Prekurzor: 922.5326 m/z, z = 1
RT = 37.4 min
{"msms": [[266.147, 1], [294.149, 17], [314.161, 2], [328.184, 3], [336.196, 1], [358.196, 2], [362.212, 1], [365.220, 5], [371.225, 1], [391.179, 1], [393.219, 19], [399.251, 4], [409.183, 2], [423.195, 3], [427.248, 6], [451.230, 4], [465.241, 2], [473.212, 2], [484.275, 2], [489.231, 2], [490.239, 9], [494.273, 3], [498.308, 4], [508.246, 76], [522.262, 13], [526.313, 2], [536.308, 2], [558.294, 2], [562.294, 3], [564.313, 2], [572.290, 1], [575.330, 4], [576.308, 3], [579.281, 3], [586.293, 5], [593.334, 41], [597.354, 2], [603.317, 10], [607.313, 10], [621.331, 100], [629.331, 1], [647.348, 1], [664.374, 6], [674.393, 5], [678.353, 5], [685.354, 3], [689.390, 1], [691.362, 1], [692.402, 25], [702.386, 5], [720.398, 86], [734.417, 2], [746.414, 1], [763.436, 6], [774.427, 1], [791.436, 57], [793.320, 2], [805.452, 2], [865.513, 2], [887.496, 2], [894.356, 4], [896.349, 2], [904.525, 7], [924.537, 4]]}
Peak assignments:
865.513: y8
294.149: b3 +GHV
393.219: b4 +V
508.246: b5 +D
621.331: b6 +I
720.398: b7 +V
791.436: b8 +A
490.239: b5-18
603.317: b6-18
702.386: b7-18
593.334: a6
692.402: a7
763.436: a8
904.525: prec-18
328.184: VDI internal
336.196: HVV internal
427.248: VVDI internal
451.230: HVVD internal
Best hit: GHVVDIVAL [near certain]
Mods: none | Molecular formula: C42H71N11O12 | Backbone bonds with an ion: 7 of 8 | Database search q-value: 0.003 | Protein match: U2 small nuclear ribonucleoprotein B'' (SNRPB2, P08579) | Protein positions: 35-43 | Observed mass: 921.525 Da

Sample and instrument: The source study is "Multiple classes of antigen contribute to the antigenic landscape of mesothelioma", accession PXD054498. The sample was taken from Homo sapiens. Sample conditions: material: pleural effusion cells; clinical group: epithelioid malignant pleural mesothelioma; extract: HLA class I peptides (W6/32 immunoprecipitation). The spectra come from peptides that were not subjected to protease digestion. Instrument used: Bruker Daltonics timsTOF series.